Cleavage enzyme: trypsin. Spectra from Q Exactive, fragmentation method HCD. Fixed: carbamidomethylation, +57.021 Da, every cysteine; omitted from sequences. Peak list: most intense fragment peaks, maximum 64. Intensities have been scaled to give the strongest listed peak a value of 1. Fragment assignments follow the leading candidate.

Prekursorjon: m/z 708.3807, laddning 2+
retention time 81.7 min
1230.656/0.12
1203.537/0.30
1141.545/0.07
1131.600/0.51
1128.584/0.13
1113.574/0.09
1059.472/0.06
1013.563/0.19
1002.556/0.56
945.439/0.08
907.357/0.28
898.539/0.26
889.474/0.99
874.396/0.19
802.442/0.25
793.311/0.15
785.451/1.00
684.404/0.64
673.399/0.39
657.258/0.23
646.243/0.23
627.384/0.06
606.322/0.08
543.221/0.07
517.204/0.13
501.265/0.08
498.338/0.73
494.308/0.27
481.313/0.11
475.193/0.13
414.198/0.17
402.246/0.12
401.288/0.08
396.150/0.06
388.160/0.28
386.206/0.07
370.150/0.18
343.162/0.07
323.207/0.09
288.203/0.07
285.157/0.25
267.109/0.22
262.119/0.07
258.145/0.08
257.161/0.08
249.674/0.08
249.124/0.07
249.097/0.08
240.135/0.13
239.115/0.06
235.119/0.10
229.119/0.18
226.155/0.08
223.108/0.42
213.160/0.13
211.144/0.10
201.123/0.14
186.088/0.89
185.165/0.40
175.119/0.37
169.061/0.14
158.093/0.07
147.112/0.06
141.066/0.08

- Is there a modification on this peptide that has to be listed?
  No, nothing to report.

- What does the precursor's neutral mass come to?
  Take the m/z, subtract 1.00728, multiply what remains by 2, and you get 1414.747 Da.

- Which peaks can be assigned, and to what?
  {"158.093": "a2", "169.061": "b2-NH3", "175.119": "y1", "186.088": "b2", "257.161": "a3", "285.157": "b3", "343.162": "internal NVE", "386.206": "a4", "402.246": "y3", "414.198": "b4", "673.399": "y6", "802.442": "y7", "889.474": "y8", "1002.556": "y9", "1131.600": "y10"}

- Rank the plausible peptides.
  ANVELSEGTIQVR [99%]

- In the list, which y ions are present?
  y1, y3, y6, y7, y8, y9 and y10.

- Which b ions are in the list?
  b2, b3 and b4.

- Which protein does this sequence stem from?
  Putative protein-lysine deacylase ABHD14B (Abhd14b, Q6DGG1), residues 2 to 14.

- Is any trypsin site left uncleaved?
  Missed sites: 0.